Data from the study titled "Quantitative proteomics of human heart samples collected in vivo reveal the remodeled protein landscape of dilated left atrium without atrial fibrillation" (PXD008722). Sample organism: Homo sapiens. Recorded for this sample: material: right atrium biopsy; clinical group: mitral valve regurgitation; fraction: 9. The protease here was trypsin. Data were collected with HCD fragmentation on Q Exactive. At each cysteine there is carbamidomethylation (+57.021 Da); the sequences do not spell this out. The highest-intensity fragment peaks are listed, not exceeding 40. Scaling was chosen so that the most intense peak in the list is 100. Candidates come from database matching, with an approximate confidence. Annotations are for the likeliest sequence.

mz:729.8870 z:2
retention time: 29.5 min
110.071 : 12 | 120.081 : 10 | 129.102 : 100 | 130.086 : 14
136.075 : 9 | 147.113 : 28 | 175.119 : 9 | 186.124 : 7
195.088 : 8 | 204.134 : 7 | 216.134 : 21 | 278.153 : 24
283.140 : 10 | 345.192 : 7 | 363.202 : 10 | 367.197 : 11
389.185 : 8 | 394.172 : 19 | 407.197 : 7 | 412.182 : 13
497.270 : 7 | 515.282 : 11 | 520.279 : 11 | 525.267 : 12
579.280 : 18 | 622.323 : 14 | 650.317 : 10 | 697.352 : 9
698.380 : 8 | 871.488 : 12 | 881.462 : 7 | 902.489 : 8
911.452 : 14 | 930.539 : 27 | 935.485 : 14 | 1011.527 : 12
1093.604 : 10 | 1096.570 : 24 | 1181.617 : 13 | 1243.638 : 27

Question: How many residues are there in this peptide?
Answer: Residue count: 12.

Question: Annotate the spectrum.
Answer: 129.102 y1-H2O, 147.113 y1, 1243.638 y10, 1096.570 y9, 278.153 y2, 216.134 b2, 622.323 y10 2+, 911.452 y7, 130.086 y1-NH3, 1181.617 b10, 520.279 y4, 363.202 b3, 120.081 immonium F, 136.075 immonium Y, 389.185 y3-H2O, 345.192 b3-H2O, 407.197 y3

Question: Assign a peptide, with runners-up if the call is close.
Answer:
1. SKFGKDYLLEMK (99%)